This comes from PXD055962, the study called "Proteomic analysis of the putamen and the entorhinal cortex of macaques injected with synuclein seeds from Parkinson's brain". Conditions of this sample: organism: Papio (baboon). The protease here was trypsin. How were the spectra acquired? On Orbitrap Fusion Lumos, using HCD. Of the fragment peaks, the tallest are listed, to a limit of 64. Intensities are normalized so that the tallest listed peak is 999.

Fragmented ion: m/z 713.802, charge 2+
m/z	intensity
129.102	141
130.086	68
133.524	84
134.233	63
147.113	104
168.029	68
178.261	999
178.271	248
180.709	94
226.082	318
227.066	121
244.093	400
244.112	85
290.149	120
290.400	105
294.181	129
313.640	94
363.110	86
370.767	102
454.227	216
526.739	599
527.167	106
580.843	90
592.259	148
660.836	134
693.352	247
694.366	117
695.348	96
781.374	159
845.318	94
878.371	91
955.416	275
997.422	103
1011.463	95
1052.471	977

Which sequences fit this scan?
- ENMPC(pam)GETAEFK | 90%

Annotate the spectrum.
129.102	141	y1-H2O+
130.086	68	y1-NH3+
133.524	84	n/a
134.233	63	n/a
147.113	104	y1+
168.029	68	n/a
178.261	999	n/a
178.271	248	n/a
180.709	94	n/a
226.082	318	b2-H2O+
227.066	121	b2-NH3+
244.093	400	b2+
244.112	85	n/a
290.149	120	n/a
290.400	105	n/a
294.181	129	y2+
313.640	94	n/a
363.110	86	n/a
370.767	102	n/a
454.227	216	n/a
526.739	599	y9++
527.167	106	n/a
580.843	90	n/a
592.259	148	y10++
660.836	134	n/a
693.352	247	n/a
694.366	117	n/a
695.348	96	n/a
781.374	159	y7+
845.318	94	n/a
878.371	91	n/a
955.416	275	y8+
997.422	103	n/a
1011.463	95	n/a
1052.471	977	y9+

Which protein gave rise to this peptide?
Oxidation resistance protein 1 (OXR1, A0A096NYI7, Papio anubis), residues 460 to 471.

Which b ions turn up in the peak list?
b2.

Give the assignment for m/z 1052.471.
m/z 1052.471 corresponds to y9+, i.e. the last 9 residues (PCGETAEFK), charge 1+.

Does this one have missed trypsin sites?
None present.